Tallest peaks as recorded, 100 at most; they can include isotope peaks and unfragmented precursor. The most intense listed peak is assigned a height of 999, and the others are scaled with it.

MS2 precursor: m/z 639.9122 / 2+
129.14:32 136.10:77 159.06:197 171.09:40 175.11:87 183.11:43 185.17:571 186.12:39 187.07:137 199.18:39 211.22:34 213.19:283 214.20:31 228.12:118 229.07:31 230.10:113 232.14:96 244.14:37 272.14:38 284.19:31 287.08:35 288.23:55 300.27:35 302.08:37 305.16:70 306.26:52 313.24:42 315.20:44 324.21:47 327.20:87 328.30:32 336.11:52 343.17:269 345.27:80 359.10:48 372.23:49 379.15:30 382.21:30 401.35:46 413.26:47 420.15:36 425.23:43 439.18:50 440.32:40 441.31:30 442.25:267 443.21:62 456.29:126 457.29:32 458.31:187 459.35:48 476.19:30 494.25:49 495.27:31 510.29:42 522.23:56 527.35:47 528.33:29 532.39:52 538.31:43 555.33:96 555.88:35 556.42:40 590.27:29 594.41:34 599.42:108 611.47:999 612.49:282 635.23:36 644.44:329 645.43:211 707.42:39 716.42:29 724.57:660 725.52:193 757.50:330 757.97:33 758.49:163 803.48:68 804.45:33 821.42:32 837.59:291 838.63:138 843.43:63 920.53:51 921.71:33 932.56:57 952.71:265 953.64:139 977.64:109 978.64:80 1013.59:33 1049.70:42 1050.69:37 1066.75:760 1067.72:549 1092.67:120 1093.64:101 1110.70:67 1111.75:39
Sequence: VINDIIPIILR
ID confidence: 0.99
Molecular formula: C60H107N15O15
Precursor mass error: +2.1 ppm
Share of listed intensity explained: 53%
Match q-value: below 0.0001
Protein: Radical SAM domain protein (Nmar_0336, A9A448)
Residues: 453-463
Order not shown by the fragments: V1-I2, P7-I8
Assigned peaks:
175.11 y1
185.17 a2
213.19 b2
288.23 y2
327.20 b3
401.35 y3
425.23 b4-NH3
442.25 b4
443.21 b4 13C
527.35 a5
538.31 b5-NH3
555.33 b5
594.41 y5-NH3
611.47 y5
612.49 y5 13C
724.57 y6
725.52 y6 13C
837.59 y7
838.63 y7 13C
952.71 y8
953.64 y8 13C
1049.70 y9-NH3
1066.75 y9
1067.72 y9 13C

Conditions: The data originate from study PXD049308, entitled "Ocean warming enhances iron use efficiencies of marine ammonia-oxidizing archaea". The sample derives from Nitrosopumilus maritimus SCM1. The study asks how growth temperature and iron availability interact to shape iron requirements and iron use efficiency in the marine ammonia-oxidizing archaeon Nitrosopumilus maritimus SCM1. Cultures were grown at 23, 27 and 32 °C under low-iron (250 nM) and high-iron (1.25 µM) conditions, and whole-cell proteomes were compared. Recorded for this sample: strain: SCM1; material: whole cells; medium: trace metal clean medium with 1 mM ammonia. Protease used: trypsin. Which instrument? Orbitrap Fusion. Fragment tolerance: 0.5 m/z.